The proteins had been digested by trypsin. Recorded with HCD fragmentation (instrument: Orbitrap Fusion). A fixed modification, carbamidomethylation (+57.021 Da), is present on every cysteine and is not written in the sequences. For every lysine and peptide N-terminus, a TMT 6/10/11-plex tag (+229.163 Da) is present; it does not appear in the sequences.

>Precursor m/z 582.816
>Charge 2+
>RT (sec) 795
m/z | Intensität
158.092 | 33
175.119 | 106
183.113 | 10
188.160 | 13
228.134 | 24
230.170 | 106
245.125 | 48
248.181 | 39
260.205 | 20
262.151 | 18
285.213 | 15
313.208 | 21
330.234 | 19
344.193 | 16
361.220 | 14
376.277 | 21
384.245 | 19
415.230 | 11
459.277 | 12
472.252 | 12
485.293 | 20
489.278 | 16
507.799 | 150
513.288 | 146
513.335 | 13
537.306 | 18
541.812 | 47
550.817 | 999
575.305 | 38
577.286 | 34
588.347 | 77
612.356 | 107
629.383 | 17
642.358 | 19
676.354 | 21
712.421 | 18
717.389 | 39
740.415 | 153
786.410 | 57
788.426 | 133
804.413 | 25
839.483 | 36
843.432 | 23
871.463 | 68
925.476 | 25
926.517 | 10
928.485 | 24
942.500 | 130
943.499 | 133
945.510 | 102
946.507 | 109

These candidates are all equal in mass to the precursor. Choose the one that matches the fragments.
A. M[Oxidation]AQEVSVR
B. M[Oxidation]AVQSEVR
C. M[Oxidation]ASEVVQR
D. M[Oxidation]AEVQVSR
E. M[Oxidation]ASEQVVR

D. Matches among the b and y ions: 5 for A, 3 for B, 3 for C, 10 for D and 3 for E.

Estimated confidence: secure
Marked peaks: 550.817 = p-CH4SO++, 740.415 = b5-CH4SO, 513.288 = b3-CH4SO, 788.426 = y7, 612.356 = b4-CH4SO, 175.119 = y1, 230.170 = intact tag, 588.347 = y5, 245.125 = y2-NH3, 717.389 = y6, 839.483 = b6-CH4SO, 577.286 = b3, 158.092 = y1-NH3, 804.413 = b5, 676.354 = b4, 384.245 = b2-CH4SO, 262.151 = y2, 344.193 = y3-NH3, 489.278 = y4, 361.220 = y3, 472.252 = y4-NH3, 926.517 = b7-CH4SO